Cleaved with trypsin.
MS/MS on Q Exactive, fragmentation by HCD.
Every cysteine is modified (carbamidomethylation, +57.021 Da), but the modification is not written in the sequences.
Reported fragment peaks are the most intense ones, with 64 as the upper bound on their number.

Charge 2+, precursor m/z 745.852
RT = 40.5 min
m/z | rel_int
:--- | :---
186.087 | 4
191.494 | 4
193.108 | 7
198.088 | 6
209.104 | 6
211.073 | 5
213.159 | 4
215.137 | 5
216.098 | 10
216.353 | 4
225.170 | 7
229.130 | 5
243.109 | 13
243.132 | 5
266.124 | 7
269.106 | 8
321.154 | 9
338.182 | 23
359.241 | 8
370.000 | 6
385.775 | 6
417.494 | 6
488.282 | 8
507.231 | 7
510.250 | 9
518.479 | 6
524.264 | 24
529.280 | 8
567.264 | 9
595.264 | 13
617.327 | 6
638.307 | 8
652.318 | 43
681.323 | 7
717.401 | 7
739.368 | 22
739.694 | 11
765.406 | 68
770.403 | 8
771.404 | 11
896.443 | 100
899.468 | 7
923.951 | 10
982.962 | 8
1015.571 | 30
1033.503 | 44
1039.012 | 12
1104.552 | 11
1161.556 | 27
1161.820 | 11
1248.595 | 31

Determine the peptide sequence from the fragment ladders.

The precursor, m/z 745.852 with charge state 2+, has neutral mass 1489.689 Da.

y series, C-terminal end first, starting from the mass of water plus a proton (19.018):
y2 338.182: +319.164 = a gap consistent with R + Y
y3 524.264: +186.082 = W
y4 652.318: +128.054 = Q
y5 765.406: +113.088 = L/I
y6 896.443: +131.037 = M
y7 1033.503: +137.060 = H
y8 1104.552: +71.049 = A
y9 1161.556: +57.004 = G
y10 1248.595: +87.039 = S
Interval from the last y ion to the full peptide (MH+): 242.10 = a gap consistent with N + Q

b series, read from the N-terminus, starting from a proton (1.007):
b ion 243.109: +242.102 = a gap consistent with N + Q
b ion 595.264: +352.155 = a stretch that the mass alone does not identify

What the steps support is {242.102}SGAHMLQW{319.164}; they leave the rest open. Any L could be I.

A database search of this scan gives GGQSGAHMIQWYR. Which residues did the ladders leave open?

The gap of 242.102 is GGQ, calculated 242.102.
The gap of 319.164 is YR, calculated 319.164.
Its calculated mass is 1489.688 Da, and the precursor gives 1489.689.

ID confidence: near certain, 99%
Interpreted peaks: 896.44 (y6), 765.41 (y5), 1033.50 (y7), 652.32 (y4), 1248.60 (y10), 1161.56 (y9), 524.26 (y3), 338.18 (y2), 243.11 (b3), 595.26 (b7), 1104.55 (y8), 216.10 (int. QS), 321.15 (y2-NH3), 567.26 (a7), 510.25 (int. HMIQ), 269.11 (int. HM), 266.12 (int. GAH), 507.23 (y3-NH3), 209.10 (int. AH), 198.09 (int. QS-H2O), 186.09 (int. GQ)